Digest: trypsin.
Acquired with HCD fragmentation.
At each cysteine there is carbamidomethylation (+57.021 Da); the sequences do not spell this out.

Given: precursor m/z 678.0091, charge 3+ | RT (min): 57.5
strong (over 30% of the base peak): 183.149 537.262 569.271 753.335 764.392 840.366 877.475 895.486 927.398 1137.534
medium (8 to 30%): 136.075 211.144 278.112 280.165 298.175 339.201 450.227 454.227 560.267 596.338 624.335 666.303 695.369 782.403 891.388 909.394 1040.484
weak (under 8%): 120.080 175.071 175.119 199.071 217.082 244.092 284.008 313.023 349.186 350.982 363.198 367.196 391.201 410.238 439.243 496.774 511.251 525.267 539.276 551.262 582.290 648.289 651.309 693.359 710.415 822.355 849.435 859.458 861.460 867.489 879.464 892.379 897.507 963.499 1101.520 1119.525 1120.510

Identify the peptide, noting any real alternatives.
APLQN[+0.9840]GLSIPLSSSESSSTR
How sure: high

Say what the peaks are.
927.40 (y9), 569.27 (y11++), 895.49 (b9), 183.15 (PL-CO internal), 537.26 (y5), 840.37 (y8), 753.34 (y7), 764.39 (b8-H2O), 1137.53 (y11), 877.48 (b9-H2O), 211.14 (PL internal), 666.30 (y6), 782.40 (b8), 1040.48 (y10), 298.18 (SIP internal), 560.27 (y11-H2O++), 339.20 (PLQ internal), 450.23 (y4), 280.17 (SIP-H2O internal), 454.23 (PLQN[+0.9840] internal), 695.37 (b7), 909.39 (y9-H2O), 624.34 (PLQN[+0.9840]GL internal), 175.12 (y1), 410.24 (b4), 525.27 (b5), 363.20 (y3), 511.25 (PLQN[+0.9840]G internal), 1119.53 (y11-H2O), 175.07 (SS internal), 867.49 (a9), 217.08 (SE internal), 1120.51 (y11-NH3), 822.36 (y8-H2O), 244.09 (QN[+0.9840] internal), 582.29 (b6), 199.07 (SE-H2O internal), 648.29 (y6-H2O)

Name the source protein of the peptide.
Protein cramped-like (CRAMP1, Q96RY5), residues 1047 to 1066.

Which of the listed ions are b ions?
b4, b5, b6, b7, b8 and b9.

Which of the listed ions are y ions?
y1, y3, y4, y5, y6, y7, y8, y9, y10 and y11.

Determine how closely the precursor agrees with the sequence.
The theoretical m/z is 678.0113, which gives an error of -3.2 ppm.